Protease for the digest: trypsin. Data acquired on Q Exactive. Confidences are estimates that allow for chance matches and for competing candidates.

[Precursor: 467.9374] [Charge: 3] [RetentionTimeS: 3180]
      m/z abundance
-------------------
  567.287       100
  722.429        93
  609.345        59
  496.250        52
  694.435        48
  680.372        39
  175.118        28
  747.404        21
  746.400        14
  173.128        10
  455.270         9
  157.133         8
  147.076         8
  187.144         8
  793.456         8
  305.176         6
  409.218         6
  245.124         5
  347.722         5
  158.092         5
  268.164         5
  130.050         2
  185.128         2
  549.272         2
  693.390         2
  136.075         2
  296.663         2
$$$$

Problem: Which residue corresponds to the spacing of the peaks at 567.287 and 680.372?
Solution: The gap equals 113.085 and corresponds to leucine or isoleucine (L/I), which has a residue mass of 113.084.

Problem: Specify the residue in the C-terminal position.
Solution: Arginine, written R.

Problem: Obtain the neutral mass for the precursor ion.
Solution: It is 1400.790 Da, since (m/z − 1.00728) × 3 gives that value.

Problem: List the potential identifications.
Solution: LARNPGLIASFSR, very high

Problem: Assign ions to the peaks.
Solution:
- 175.118: y1
- 409.218: y3
- 496.250: y4
- 567.287: y5
- 680.372: y6
- 793.456: y7
- 185.128: b2
- 455.270: b4
- 609.345: b6
- 305.176: b6 2+
- 722.429: b7
- 158.092: y1-NH3
- 245.124: y2-NH3
- 549.272: y5-H2O
- 296.663: b6-NH3 2+
- 157.133: a2
- 694.435: a7
- 268.164: PGL internal

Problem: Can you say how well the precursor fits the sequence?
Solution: By calculation the m/z is 467.9369, which means an error of +1.1 ppm.

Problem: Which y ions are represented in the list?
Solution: y1, y3, y4, y5, y6 and y7.